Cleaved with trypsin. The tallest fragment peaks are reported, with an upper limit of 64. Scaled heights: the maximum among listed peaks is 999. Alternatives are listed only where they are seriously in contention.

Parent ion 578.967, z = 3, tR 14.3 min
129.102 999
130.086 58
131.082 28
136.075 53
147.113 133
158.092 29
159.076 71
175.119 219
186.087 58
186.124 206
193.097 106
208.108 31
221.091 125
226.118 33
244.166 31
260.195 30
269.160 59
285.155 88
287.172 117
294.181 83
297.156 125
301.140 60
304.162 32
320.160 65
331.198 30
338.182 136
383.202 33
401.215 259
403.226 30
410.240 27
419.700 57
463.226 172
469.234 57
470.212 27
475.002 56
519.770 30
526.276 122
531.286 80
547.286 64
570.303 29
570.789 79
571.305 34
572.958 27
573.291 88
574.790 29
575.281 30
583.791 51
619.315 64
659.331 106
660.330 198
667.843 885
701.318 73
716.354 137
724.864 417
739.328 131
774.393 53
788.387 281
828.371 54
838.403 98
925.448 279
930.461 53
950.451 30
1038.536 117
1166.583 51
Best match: TGKNPAQLHQEQVER
Est. probability: 99%
Other candidates: -
Modified residues: none; Calculated monoisotopic mass: 1733.8809 Da; Matched intensity: 61%; Bonds covered: 13 of 14; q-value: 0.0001
Annotation:
- 131.082: a(2)
- 158.092: y(1)-NH3
- 159.076: b(2)
- 175.119: y(1)
- 186.124: internal GK
- 269.160: b(3)-H2O
- 285.155: b(6)^2
- 287.172: b(3)
- 297.156: internal PAQ
- 304.162: y(2)
- 383.202: b(4)-H2O
- 401.215: b(4)
- 403.226: y(3)
- 410.240: internal PAQL
- 463.226: y(7)^2
- 519.770: y(8)^2
- 526.276: y(13)^3
- 531.286: y(4)
- 572.958: precursor-H2O^3
- 573.291: precursor-NH3^3
- 574.790: y(9)-H2O^2
- 575.281: y(9)-NH3^2
- 583.791: y(9)^2
- 619.315: y(10)^2
- 659.331: y(11)-NH3^2
- 660.330: y(5)
- 667.843: y(11)^2
- 716.354: y(12)-NH3^2
- 724.864: y(12)^2
- 788.387: y(6)
- 925.448: y(7)
- 930.461: b(9)-NH3
- 1038.536: y(8)
- 1166.583: y(9)